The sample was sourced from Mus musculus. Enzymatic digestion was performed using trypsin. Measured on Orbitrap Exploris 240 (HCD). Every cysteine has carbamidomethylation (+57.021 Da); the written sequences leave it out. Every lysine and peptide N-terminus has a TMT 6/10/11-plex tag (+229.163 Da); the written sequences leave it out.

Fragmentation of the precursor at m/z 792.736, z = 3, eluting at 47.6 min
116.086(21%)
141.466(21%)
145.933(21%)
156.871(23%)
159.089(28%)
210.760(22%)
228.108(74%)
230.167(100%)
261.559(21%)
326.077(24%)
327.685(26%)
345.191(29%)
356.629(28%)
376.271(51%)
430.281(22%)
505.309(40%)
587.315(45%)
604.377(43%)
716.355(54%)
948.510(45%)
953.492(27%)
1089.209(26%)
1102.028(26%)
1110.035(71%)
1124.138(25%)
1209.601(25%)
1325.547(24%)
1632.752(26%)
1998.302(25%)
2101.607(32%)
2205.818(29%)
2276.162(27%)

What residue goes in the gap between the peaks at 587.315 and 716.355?
Subtraction gives 129.040, which matches the residue mass of glutamate (E) (129.043).

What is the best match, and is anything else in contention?
DLEEWNQRQSEQVEK (prob. 99%)

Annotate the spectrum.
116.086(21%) [none]
141.466(21%) [none]
145.933(21%) [none]
156.871(23%) [none]
159.089(28%) [immonium W]
210.760(22%) [none]
228.108(74%) [none]
230.167(100%) [tag ion]
261.559(21%) [none]
326.077(24%) [none]
327.685(26%) [none]
345.191(29%) [b(1)]
356.629(28%) [none]
376.271(51%) [y(1)]
430.281(22%) [a(2)]
505.309(40%) [y(2)]
587.315(45%) [b(3)]
604.377(43%) [y(3)]
716.355(54%) [b(4)]
948.510(45%) [y(6)]
953.492(27%) [none]
1089.209(26%) [none]
1102.028(26%) [none]
1110.035(71%) [none]
1124.138(25%) [none]
1209.601(25%) [none]
1325.547(24%) [none]
1632.752(26%) [none]
1998.302(25%) [none]
2101.607(32%) [none]
2205.818(29%) [none]
2276.162(27%) [none]

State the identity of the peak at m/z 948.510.
It is y(6) at m/z 948.510: the last 6 residues (SEQVEK), charge 1+.

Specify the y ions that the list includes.
y1, y2, y3 and y6.